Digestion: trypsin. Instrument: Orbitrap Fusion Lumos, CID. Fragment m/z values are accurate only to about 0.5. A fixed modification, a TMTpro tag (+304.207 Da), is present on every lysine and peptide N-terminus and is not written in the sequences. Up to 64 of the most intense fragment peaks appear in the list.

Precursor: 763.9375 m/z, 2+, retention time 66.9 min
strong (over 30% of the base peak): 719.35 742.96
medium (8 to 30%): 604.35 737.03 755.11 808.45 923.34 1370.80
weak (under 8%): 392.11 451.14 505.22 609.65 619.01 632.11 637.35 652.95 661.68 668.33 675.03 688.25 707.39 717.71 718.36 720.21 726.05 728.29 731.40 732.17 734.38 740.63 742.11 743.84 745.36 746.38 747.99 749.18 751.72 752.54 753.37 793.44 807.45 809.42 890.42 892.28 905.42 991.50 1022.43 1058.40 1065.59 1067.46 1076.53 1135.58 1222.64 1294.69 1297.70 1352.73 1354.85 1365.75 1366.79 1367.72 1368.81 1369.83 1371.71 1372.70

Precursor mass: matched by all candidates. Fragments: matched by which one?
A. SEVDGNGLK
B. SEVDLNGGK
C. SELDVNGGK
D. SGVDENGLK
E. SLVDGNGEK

Option E. Totals of matched b and y ions: 4 for A, 4 for B, 5 for C, 4 for D and 13 for E.

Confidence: 99%
Annotated peaks: 719.35 is b4 | 755.11 is p-18(2+) | 808.45 is y5 | 923.34 is y6 | 604.35 is b3 | 451.14 is y1 | 1076.53 is b8 | 905.42 is y6-18 | 1022.43 is y7 | 505.22 is b2 | 637.35 is y3 | 392.11 is b1 | 1135.58 is y8 | 890.42 is b6 | 734.38 is y4-17 | 720.21 is b4 iso1 | 809.42 is y5 iso1